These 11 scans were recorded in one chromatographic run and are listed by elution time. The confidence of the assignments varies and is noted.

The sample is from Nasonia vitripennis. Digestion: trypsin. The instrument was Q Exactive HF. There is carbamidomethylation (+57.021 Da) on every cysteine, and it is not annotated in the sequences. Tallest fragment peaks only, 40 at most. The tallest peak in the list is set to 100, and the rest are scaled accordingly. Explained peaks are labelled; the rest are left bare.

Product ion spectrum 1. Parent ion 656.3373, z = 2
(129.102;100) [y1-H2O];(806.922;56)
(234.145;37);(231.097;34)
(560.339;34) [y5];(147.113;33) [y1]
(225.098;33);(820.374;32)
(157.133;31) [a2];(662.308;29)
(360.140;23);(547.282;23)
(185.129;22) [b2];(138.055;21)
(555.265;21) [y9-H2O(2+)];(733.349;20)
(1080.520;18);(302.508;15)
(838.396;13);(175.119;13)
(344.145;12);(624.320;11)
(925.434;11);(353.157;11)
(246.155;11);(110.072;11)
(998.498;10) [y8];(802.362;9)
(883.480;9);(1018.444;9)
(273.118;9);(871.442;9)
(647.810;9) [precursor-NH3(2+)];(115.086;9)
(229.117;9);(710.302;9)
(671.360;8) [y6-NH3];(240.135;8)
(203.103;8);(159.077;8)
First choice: ALEM[+15.9949]YQPSTKK (high, 90%)
Modifications: oxidation on M4 | Chemical formula: C57H94N14O19S | Calculated mass: 1310.6540 Da | Species: Nasonia vitripennis | Residues whose order the peaks leave open: A1-L2, M4-Q6, P7-K10

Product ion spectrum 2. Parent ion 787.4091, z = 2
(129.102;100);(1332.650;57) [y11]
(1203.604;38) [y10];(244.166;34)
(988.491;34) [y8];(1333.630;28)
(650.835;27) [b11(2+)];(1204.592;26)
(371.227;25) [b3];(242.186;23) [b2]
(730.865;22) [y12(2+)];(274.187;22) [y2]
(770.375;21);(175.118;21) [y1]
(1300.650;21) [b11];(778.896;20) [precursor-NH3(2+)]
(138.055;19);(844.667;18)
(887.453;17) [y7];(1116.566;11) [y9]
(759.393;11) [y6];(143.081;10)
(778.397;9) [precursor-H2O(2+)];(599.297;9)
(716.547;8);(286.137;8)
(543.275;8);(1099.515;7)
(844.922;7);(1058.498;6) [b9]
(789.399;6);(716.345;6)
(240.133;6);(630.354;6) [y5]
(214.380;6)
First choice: LKESQTQENIEVR (very high, 99%)
Modifications: none | Chemical formula: C65H112N20O25 | Calculated mass: 1572.8107 Da | Species: Nasonia vitripennis | Residues whose order the peaks leave open: I10-E11

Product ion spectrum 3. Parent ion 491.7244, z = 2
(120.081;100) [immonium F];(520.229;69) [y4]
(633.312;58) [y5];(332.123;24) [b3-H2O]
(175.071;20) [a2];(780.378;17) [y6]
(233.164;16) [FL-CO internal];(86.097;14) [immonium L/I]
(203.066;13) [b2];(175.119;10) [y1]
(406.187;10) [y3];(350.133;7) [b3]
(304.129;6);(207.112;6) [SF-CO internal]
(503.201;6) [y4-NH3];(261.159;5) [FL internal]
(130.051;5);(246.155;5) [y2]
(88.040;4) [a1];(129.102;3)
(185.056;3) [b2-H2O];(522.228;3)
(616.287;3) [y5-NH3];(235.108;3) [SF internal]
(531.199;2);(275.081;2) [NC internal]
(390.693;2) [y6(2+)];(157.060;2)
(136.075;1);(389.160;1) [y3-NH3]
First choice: DSFLNCAR (very high, 99%)
Modifications: only the fixed ones | Chemical formula: C40H63N13O14S | Calculated mass: 981.4338 Da | Species: Nasonia vitripennis | Residues whose order the peaks leave open: D1-S2

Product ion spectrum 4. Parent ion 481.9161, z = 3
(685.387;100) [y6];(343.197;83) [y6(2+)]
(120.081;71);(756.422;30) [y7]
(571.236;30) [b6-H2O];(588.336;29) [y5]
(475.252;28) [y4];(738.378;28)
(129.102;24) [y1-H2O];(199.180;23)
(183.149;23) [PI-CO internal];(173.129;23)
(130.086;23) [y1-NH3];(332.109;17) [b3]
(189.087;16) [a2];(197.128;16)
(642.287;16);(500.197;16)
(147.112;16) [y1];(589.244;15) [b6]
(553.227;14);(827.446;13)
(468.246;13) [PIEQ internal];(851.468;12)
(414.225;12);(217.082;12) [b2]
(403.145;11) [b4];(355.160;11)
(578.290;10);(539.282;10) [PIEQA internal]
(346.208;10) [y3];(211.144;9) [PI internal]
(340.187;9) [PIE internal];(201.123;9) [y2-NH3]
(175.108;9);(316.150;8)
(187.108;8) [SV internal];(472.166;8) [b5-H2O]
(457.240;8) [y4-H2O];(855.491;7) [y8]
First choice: SEDASVVAPIEQAK (very high, 99%)
Modifications: none | Chemical formula: C61H102N16O24 | Calculated mass: 1442.7253 Da | Species: Nasonia vitripennis | Residues whose order the peaks leave open: S1-E2, S5-V6, Q12-A13

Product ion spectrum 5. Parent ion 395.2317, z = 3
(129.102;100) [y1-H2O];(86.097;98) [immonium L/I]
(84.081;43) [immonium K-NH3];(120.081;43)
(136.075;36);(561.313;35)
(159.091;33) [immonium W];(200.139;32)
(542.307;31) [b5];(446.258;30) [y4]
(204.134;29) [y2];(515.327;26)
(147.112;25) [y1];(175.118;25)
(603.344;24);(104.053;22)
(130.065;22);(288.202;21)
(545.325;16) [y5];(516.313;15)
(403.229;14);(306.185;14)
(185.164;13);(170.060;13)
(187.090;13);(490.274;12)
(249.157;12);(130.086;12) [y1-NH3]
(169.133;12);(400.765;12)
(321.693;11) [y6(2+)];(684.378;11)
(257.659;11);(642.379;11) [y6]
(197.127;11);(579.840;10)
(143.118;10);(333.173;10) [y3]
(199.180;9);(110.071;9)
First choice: KLGGWPVLEGK (very high, 99%)
Modifications: none | Chemical formula: C56H90N14O14 | Calculated mass: 1182.6761 Da | Species: Nasonia vitripennis | Residues whose order the peaks leave open: K1-W5

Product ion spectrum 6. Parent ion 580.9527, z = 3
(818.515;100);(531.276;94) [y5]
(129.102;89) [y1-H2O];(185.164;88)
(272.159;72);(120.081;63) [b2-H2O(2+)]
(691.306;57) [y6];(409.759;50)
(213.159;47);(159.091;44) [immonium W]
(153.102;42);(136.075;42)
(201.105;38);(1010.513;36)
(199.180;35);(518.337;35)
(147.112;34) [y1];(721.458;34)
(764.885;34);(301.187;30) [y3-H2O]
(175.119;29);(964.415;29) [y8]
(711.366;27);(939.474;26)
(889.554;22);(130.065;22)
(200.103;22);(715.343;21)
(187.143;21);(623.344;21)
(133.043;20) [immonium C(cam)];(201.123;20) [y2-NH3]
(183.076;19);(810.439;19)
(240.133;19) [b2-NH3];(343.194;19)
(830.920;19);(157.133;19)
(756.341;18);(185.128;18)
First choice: QKLFLM[+15.9949]SWCPDTAK (high, 90%)
Modifications: oxidation on M6 | Chemical formula: C78H121N19O22S2 | Calculated mass: 1739.8375 Da | Species: Nasonia vitripennis | Residues whose order the peaks leave open: Q1-M6, S7-W8, P10-A13
Probable co-eluting peptide: VLVGTNFAEVAYDKSK/3 at m/z 580.98, with b2 213.16, y6 711.37, y7 810.44, y8 939.47, y9 1010.51

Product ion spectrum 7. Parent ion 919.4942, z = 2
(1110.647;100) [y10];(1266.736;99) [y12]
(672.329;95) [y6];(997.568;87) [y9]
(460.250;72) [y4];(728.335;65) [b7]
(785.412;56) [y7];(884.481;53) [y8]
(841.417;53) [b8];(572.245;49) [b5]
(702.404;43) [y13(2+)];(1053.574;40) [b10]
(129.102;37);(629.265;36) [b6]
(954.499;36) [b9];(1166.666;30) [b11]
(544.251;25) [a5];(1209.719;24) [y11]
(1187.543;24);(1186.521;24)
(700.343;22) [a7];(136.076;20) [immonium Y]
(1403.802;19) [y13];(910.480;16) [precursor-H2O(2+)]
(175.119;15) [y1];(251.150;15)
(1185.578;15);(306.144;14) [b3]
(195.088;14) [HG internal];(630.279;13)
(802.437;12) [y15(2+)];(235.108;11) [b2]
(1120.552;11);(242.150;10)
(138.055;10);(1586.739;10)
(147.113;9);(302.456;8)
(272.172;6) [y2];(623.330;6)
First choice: YAAEHGVILVIPDTSPR (very high, 99%)
Modifications: none | Chemical formula: C83H132N22O25 | Calculated mass: 1836.9734 Da | Species: Nasonia vitripennis | Residues whose order the peaks leave open: Y1-A2, P12-D13, T14-S15

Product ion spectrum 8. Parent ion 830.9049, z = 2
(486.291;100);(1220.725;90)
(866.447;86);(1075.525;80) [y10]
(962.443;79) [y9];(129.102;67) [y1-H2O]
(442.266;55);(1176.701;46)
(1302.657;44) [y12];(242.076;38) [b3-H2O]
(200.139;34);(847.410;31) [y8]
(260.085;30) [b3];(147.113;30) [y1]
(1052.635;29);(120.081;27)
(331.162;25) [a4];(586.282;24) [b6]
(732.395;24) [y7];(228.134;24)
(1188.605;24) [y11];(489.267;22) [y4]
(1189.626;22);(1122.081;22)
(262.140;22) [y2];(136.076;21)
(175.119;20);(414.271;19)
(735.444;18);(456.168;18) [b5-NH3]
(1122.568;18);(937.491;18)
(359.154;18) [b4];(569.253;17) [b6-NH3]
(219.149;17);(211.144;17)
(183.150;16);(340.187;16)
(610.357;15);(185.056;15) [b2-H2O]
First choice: DSGVNLLDDGSVQVDK (very high, 99%)
Modifications: none | Chemical formula: C68H113N19O29 | Calculated mass: 1659.7952 Da | Species: Nasonia vitripennis | Residues whose order the peaks leave open: D1-G3, G10-V12, Q13-V14
Probable co-eluting peptide: KAELPAPALSVVPLEK/2 at m/z 831.50, with b2 200.14, b4 442.27, y4 486.29, b6 610.36, y10 1052.64, b12 1176.70, y12 1220.73

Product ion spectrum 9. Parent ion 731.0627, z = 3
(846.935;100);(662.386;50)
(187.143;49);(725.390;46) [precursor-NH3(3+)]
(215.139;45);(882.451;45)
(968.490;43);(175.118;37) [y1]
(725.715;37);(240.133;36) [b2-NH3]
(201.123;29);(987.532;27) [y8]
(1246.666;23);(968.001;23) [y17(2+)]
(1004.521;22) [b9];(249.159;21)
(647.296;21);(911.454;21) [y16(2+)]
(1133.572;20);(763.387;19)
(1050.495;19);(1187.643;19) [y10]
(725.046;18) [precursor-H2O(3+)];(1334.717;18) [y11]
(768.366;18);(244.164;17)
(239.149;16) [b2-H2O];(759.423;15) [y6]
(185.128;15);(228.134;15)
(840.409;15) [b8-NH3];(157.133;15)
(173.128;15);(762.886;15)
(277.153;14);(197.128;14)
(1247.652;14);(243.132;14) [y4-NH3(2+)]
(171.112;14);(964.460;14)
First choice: QKLSDDAVFSLDLEKEVVR (high, 90%)
Modifications: none | Chemical formula: C96H159N25O33 | Calculated mass: 2190.1532 Da | Species: Nasonia vitripennis | Residues whose order the peaks leave open: Q1-K2, S4-V8, S10-L11, D12-L13, E14-V18

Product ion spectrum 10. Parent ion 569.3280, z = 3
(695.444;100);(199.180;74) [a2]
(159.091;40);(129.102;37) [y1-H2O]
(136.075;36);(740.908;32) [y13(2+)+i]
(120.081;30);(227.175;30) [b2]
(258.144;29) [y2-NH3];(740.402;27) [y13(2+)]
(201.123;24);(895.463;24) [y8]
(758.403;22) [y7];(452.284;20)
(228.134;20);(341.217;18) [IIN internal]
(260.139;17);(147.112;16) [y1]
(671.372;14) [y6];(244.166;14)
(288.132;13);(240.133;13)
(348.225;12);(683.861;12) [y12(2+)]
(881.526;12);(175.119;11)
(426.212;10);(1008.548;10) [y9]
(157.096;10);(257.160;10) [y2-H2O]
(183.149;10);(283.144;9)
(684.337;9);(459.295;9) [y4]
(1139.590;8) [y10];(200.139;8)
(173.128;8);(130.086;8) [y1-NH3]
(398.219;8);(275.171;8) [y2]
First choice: LIINLMLHSPDAIQK (very high, 99%)
Modifications: none | Chemical formula: C77H132N20O21S | Calculated mass: 1704.9597 Da | Species: Nasonia vitripennis | Residues whose order the peaks leave open: N4-L5, P10-D11, A12-I13

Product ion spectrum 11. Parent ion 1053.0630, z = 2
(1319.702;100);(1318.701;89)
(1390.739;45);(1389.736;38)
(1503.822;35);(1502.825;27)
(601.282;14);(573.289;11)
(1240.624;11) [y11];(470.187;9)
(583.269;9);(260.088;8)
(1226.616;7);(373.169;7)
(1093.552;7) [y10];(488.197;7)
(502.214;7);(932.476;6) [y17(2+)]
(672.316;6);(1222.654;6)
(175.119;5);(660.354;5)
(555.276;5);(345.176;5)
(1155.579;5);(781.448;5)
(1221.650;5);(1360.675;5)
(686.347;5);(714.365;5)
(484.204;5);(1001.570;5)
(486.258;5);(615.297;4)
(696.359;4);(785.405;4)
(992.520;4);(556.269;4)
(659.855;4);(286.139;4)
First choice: IKPVAENIFGAVANYLEEK (low, 60%)
Probable co-eluting peptide: EVSDGIIAPGYTEEALAVLR/2 at m/z 1052.05, with y1 175.12, b5 488.20, b6 601.28, b7 714.37, b8 785.41, y11 1221.65, y12 1318.70, y13 1389.74, y14 1502.83